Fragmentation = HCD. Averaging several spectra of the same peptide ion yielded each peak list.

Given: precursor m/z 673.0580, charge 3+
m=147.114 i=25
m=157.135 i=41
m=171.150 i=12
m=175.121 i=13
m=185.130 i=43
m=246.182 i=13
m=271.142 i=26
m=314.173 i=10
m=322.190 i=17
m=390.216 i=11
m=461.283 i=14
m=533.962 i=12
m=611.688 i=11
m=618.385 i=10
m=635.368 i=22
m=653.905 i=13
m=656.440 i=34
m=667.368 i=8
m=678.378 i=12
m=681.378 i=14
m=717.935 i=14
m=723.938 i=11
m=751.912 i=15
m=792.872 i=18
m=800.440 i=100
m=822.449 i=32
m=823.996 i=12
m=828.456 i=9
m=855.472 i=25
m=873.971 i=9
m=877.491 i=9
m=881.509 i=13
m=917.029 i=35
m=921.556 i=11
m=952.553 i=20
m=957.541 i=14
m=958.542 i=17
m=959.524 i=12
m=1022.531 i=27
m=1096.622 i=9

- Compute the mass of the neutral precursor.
  By the relation M = (m/z − 1.00728) × 3, M is 2016.152 Da.

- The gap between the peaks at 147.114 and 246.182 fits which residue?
  Gap 99.068: valine (V), residue mass 99.068.

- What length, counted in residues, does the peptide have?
  Residue count: 18.

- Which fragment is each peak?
  y1 = 147.11, y2 = 246.18, y6 = 656.44, y8 = 921.56, y8(2+) = 461.28, y12(2+) = 723.94, y14(2+) = 824.00, y15(2+) = 881.51, y16(2+) = 917.03, y16(3+) = 611.69, y17(2+) = 952.55, y17(3+) = 635.37, b2 = 185.13, b10 = 1096.62, b12(2+) = 681.38, b15-NH3(2+) = 828.46, b16-H2O(2+) = 877.49, a2 = 157.14

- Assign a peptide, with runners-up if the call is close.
  IAADTVKIFHHQPLTVVK - almost certain